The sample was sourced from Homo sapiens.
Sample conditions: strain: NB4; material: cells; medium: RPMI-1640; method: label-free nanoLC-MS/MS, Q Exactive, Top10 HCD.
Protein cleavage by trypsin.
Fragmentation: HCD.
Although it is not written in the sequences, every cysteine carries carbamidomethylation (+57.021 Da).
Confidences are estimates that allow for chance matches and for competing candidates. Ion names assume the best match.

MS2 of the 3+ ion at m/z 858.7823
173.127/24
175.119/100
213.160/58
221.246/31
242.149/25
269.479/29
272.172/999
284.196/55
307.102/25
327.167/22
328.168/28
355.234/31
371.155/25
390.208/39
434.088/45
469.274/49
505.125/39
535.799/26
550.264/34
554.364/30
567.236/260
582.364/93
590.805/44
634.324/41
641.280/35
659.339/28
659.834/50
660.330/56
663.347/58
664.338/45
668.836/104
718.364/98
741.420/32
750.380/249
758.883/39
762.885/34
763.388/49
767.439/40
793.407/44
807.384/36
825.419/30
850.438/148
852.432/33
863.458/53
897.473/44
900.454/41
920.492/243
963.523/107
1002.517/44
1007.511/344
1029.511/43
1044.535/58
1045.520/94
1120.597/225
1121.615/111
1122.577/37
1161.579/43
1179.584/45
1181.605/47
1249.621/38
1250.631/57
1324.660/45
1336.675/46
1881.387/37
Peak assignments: y1 175.119, y2 272.172, y4 550.264, y5 663.347, y6 750.380, y7 863.458, y8 920.492, y9 1007.511, y10 1120.597, b2 213.160, b3 284.196, b4 355.234, b6 469.274, b7 582.364, b9 767.439, y22-NH3++ 1044.535, b16-H2O 1249.621, b16-NH3 1250.631, b17-H2O 1336.675, a7 554.364, p-H2O+++ 852.432
Candidates, best first:
- VLAAGGLGQGGGGGQSSVLSGISLYDPR at M+1 | 0.90
Matched intensity: 56%
Species: Homo sapiens
Neutral mass: 2573.325 Da (M+1 peak)
Stretches of unproven order: V1-L2, G8-Q9, G10-V18, Y25-D26